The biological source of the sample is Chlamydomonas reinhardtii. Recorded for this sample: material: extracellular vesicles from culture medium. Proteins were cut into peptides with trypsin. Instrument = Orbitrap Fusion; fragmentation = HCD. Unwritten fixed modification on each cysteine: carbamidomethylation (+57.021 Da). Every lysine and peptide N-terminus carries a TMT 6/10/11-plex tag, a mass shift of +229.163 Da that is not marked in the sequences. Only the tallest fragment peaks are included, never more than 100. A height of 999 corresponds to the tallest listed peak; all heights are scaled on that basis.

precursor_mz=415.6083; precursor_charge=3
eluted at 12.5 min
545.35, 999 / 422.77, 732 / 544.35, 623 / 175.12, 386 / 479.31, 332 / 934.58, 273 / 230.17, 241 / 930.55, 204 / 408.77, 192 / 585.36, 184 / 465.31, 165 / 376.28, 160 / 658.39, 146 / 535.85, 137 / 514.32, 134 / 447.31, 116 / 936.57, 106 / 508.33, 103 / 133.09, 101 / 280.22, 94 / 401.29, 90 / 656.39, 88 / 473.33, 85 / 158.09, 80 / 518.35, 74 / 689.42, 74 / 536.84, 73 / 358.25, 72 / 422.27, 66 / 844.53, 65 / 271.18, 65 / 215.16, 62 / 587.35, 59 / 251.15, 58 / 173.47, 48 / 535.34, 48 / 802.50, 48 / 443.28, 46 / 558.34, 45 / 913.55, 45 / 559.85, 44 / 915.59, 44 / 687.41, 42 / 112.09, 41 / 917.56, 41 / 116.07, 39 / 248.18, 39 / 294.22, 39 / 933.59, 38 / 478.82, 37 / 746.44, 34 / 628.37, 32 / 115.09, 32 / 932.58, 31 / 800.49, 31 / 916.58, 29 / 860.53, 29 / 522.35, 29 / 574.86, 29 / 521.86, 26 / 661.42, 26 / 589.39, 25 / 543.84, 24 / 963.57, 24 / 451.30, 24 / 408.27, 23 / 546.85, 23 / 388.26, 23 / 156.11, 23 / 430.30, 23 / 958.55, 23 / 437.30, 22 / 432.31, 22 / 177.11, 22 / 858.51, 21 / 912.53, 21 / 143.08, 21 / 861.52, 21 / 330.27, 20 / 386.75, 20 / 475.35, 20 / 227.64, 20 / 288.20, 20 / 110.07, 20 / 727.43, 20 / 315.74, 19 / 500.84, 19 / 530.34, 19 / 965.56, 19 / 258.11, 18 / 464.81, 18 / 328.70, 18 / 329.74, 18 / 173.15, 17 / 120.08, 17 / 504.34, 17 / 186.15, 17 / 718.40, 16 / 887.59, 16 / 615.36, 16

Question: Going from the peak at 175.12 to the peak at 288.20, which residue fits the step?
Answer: With a residue mass of 113.08, leucine or isoleucine (L/I) matches the gap of 113.08.

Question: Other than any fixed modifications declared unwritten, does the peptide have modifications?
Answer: No reportable modification.

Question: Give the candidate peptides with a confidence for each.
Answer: KAGEILR (confidence 99%)

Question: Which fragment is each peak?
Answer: 175.12 [y1]; 288.20 [y2]; 401.29 [y3]; 587.35 [y5]; 658.39 [y6]; 294.22 [b1(2+)]; 329.74 [b2(2+)]; 358.25 [b3(2+)]; 844.53 [b4]; 422.77 [b4(2+)]; 479.31 [b5(2+)]; 535.85 [b6(2+)]; 158.09 [y1-17]; 271.18 [y2-17]; 258.11 [internal AGE]; 112.09 [imm R-17]; 230.17 [whole tag]